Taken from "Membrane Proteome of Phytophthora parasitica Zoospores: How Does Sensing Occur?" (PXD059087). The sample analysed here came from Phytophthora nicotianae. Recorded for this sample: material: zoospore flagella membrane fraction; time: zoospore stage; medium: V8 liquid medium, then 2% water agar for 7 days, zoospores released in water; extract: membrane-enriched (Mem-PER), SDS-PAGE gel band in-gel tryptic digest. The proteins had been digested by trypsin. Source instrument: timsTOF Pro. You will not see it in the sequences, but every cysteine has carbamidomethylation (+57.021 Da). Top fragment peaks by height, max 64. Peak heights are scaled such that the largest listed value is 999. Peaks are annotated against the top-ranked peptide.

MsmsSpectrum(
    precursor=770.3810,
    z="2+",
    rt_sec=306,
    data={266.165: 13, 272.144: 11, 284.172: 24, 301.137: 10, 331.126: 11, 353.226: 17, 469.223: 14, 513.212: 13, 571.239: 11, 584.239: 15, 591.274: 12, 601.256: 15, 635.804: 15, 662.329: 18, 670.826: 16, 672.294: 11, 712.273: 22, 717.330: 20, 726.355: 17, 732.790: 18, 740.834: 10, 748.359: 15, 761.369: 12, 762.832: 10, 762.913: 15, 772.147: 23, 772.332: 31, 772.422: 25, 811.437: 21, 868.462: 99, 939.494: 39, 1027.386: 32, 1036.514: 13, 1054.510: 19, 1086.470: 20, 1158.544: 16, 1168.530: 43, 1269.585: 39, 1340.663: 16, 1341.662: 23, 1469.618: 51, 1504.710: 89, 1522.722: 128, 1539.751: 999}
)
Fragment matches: 284.172 is y2 +HK, 811.437 is y7, 868.462 is y8 +G, 939.494 is y9 +A, 1054.510 is y10 +D, 1269.585 is y12 +TN, 1340.663 is y13 +A, 670.826 is y13(2+), 601.256 is b6, 672.294 is b7 +A, 1086.470 is b11, 1036.514 is y10-18, 726.355 is y14-17(2+), 584.239 is b6-17, 761.369 is p-18(2+), 1341.662 is y13 13C
Possible peptides: {"AQATNDAGEEVAVHK": "near certain, 99%"}
Elemental formula: C63H102N20O25
Precursor mass error: +9.7 ppm
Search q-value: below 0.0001
Observed mass: 1538.747 Da
Stretches of unproven order: A1-Q2, T4-N5, E9-V11, A12-V13, H14-K15